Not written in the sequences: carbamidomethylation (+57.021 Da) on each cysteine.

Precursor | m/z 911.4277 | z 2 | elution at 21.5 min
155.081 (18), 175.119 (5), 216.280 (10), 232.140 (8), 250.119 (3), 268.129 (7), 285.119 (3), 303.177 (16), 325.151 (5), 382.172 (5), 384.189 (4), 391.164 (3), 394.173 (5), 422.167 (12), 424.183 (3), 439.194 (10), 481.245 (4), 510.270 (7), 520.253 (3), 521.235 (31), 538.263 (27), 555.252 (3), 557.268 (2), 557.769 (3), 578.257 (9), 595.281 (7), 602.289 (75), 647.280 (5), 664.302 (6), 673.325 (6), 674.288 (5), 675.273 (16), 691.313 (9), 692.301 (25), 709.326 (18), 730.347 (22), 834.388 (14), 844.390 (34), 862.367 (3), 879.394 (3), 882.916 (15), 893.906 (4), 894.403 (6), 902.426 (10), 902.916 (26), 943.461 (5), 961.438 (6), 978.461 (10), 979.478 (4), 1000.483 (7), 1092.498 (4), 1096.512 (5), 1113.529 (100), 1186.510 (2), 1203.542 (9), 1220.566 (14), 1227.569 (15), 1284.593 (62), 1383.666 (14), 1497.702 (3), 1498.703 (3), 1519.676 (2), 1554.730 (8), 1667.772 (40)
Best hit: GPP(ox)GNVGNP(ox)GVNGAP(ox)GEAGR, 75% / something else, 25%
Fragment annotation: 155.081 (b2), 175.119 (y1), 232.140 (y2), 250.119 (b3-H2O), 268.129 (b3), 285.119 (internal-P(ox)GN), 303.177 (y3), 325.151 (b4), 382.172 (internal-PP(ox)GN), 384.189 (internal-P(ox)GNV), 422.167 (b5-NH3), 439.194 (b5), 510.270 (a6), 520.253 (b6-H2O), 521.235 (b6-NH3), 538.263 (b6), 555.252 (internal-P(ox)GNVGN), 557.268 (y12++), 557.769 (y12++ isotope), 578.257 (b7-NH3), 595.281 (b7), 602.289 (y6), 673.325 (y7), 691.313 (b8-H2O), 692.301 (b8-NH3), 709.326 (b8), 730.347 (y8), 834.388 (y18++), 844.390 (y9), 862.367 (b10-NH3), 879.394 (b10), 882.916 (y19++), 902.426 (precursor-H2O++), 902.916 (precursor-NH3++), 943.461 (y10), 961.438 (b11-NH3), 978.461 (b11), 1000.483 (y11), 1092.498 (b12), 1113.529 (y12), 1203.542 (b14-NH3), 1220.566 (b14), 1227.569 (y13), 1284.593 (y14), 1383.666 (y15), 1497.702 (y16), 1498.703 (y16 isotope), 1519.676 (b17), 1554.730 (y17), 1667.772 (y18)

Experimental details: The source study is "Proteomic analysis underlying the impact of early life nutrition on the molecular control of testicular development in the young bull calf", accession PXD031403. The sample originates from Bos taurus. Cleaved with trypsin. Which instrument and fragmentation? Q Exactive and HCD.